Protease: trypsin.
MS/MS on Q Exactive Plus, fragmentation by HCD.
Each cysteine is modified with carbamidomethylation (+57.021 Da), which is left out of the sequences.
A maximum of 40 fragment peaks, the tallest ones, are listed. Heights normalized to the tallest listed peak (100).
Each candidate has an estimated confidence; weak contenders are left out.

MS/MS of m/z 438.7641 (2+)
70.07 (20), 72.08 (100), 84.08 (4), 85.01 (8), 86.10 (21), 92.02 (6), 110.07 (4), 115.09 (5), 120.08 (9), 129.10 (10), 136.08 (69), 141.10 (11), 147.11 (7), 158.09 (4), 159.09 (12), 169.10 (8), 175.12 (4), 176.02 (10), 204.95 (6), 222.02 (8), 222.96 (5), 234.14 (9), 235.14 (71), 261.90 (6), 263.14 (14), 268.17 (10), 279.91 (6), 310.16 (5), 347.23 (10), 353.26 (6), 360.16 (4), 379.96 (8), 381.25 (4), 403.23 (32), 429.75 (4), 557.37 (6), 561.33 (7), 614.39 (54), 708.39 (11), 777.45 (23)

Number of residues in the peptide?
It contains 8 residues.

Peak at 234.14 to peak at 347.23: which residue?
Spacing 113.09 -> leucine or isoleucine (L/I), residue mass 113.08.

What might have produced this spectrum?
VYGPLISK, 99%

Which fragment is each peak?
70.07 = immonium P, 72.08 = immonium V, 84.08 = immonium K-NH3, 86.10 = immonium L/I, 129.10 = y1-H2O, 136.08 = immonium Y, 147.11 = y1, 234.14 = y2, 235.14 = a2, 263.14 = b2, 268.17 = int(GPL), 347.23 = y3, 381.25 = int(GPLI), 557.37 = y5, 614.39 = y6, 777.45 = y7

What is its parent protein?
Sigma non-opioid intracellular receptor 1 (WBGene00112365, A0A2A6D3L6, Pristionchus pacificus), residues 63 to 70.

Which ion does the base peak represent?
At m/z 72.08 the ion is immonium V, which denotes the immonium ion of valine.